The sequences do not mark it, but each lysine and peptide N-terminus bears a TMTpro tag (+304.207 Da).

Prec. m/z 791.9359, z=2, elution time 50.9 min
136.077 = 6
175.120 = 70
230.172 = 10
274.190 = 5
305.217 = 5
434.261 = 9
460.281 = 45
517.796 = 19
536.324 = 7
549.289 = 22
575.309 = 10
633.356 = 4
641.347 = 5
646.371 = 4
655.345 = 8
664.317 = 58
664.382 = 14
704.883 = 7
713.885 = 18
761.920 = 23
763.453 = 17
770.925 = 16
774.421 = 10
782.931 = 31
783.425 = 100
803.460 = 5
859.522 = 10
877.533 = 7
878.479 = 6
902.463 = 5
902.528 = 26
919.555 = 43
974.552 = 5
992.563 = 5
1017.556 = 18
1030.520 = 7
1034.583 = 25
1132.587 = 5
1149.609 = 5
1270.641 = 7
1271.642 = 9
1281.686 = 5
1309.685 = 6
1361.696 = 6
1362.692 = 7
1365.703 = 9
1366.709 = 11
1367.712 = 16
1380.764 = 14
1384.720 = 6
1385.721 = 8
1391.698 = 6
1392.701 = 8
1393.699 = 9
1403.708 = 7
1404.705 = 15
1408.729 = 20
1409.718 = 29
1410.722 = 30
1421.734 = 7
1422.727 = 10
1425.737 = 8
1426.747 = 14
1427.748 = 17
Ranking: {"EDDVRQYVVR": "confident, 99%"}
Elemental formula: C62[13C]7H112N18[15N]2O22 | Calculated monoisotopic mass: 1581.8436 Da | Mass error: +8.6 ppm | Explained intensity: 58% | Protein match: Small ribosomal subunit protein eS6 (Rps6, P62754) | Organism: Mus musculus | Observed mass: 1581.857 Da
Fragment matches: Imm-Y = 136.077, y(1) = 175.120, y(2) = 274.190, tag ion = 305.217, b(1) = 434.261, y(7)++ = 460.281, y(8)++ = 517.796, y(4) = 536.324, b(2) = 549.289, y(9)++ = 575.309, b(8)++ = 655.345, b(3) = 664.317, y(5) = 664.382, b(9)++ = 704.883, precursor-H2O++ = 782.931, precursor-NH3++ = 783.425, y(6)-NH3 = 803.460, b(5)-NH3 = 902.463, y(7)-NH3 = 902.528, y(7) = 919.555, y(8)-NH3 = 1017.556, b(6)-NH3 = 1030.520, y(8) = 1034.583, y(9)-NH3 = 1132.587, y(9) = 1149.609, a(8) = 1281.686, b(8) = 1309.685

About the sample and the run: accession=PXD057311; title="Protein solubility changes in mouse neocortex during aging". Organism of origin: Mus musculus. The study examines how protein solubility changes in mouse neocortex during aging, profiling the insoluble proteome (insolubilome) as a readout of proteostasis. Neocortex tissue fractions from mice of different ages were labelled with 18-plex TMT, pooled and fractionated, so every run contains all conditions. Sample conditions: run type: fraction series; material: neocortex; fraction: basic pH fraction 42. Peptides were produced with trypsin as the protease. The peptide ions were fragmented by HCD; the mass spectrometer was Orbitrap Exploris 480.